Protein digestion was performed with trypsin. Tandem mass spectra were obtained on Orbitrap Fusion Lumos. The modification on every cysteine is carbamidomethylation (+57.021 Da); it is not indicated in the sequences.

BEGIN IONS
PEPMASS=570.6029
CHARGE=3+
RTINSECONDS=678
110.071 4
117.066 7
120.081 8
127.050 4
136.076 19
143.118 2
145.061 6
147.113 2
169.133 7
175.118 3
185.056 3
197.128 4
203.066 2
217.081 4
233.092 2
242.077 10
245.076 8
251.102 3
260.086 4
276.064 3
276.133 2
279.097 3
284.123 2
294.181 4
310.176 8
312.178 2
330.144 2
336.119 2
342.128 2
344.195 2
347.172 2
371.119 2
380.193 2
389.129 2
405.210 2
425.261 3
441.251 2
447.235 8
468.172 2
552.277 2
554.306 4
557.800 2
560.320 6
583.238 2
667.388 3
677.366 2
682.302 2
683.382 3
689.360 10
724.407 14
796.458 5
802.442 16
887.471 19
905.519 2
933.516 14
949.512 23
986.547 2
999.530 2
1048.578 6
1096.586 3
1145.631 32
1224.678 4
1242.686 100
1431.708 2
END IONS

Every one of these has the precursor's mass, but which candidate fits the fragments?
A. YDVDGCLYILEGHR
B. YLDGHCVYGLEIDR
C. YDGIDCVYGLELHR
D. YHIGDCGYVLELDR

Choose C, YDGIDCVYGLELHR.

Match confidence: 99%
Explained peaks: y7 at 887.471 | Imm-Y at 136.076 | y6 at 724.407 | y4 at 554.306 | Imm-H at 110.071 | b2 at 279.097 | a2 at 251.102 | y3 at 425.261 | y1 at 175.118 | y5 at 667.388 | b3 at 336.119 | y8 at 986.547 | y12 at 1431.708 | y2 at 312.178